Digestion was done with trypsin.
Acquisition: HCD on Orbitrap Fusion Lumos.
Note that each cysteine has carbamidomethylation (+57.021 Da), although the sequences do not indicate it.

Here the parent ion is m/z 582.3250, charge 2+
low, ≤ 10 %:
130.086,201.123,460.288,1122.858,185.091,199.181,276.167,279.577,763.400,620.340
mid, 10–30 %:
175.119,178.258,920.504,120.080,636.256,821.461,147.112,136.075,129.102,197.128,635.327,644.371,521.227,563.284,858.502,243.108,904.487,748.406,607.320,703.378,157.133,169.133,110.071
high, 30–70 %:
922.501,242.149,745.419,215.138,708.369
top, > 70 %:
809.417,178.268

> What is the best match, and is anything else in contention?
1) GAILTTM[Oxidation]LATR: confident, 99%

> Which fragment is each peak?
175.12 y1 +R; 276.17 y2 +T; 460.29 y4 +LA; 607.32 y5 +M[Oxidation]; 708.37 y6 +T; 809.42 y7 +T; 922.50 y8 +L; 242.15 b3 +GAI; 644.37 y6-CH4SO; 745.42 y7-CH4SO; 858.50 y8-CH4SO; 904.49 y8-H2O

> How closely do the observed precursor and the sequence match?
The calculated m/z equals 582.3263; accordingly, the error equals -2.2 ppm.

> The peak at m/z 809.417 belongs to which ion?
Assignment for m/z 809.417: y7, i.e. the last 7 residues (TTMLATR), charge 1+.